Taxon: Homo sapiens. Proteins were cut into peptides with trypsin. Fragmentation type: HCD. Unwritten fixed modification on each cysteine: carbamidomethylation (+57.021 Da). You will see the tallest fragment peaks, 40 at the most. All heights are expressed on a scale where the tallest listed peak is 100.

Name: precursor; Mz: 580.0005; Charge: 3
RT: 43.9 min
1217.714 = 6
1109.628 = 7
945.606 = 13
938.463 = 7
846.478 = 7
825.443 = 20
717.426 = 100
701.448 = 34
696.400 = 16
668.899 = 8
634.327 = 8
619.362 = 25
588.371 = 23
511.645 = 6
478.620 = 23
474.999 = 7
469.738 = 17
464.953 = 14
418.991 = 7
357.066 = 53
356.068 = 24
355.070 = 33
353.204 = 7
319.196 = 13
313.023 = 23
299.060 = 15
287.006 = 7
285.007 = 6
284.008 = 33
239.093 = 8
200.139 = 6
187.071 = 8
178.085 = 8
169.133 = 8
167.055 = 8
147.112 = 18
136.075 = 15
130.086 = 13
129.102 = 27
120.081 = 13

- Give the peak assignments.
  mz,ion
147.112,y1
319.196,y3
588.371,y6
701.448,y7
1109.628,y11
619.362,y12^2+
668.899,y13^2+
717.426,y14^2+
478.620,y14^3+
511.645,y15^3+
938.463,b8
469.738,b8^2+
129.102,y1-H2O
130.086,y1-NH3
200.139,y2-H2O
178.085,a1
634.327,internal PVKGDH
136.075,imm(Y)

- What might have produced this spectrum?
  [Acetyl]-YVPVKGDHVIGIVTAK - confident, 99%